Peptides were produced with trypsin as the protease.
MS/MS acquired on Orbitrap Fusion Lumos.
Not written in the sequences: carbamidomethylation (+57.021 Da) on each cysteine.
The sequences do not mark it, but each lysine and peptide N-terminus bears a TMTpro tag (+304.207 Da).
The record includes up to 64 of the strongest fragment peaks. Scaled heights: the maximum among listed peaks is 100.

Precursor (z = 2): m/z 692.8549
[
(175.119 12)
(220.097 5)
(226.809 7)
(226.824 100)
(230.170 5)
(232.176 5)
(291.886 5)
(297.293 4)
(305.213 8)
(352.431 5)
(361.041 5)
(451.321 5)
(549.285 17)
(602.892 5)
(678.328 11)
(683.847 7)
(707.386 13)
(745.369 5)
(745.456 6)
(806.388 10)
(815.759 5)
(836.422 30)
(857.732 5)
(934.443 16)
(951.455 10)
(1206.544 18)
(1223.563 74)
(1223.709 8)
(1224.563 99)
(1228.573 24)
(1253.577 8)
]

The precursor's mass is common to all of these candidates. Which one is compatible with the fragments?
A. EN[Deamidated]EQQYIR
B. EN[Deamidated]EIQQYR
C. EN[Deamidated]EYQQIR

It is A, EN[Deamidated]EQQYIR. Count the b and y ions that match: 8 for A, 6 for B and 6 for C.

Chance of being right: 0.99
Peak annotations: 836.422 (y6) | 549.285 (b2) | 934.443 (b5) | 707.386 (y5) | 175.119 (y1) | 678.328 (b3) | 806.388 (b4) | 951.455 (y7) | 305.213 (cleaved tag) | 683.847 (parent-H2O++)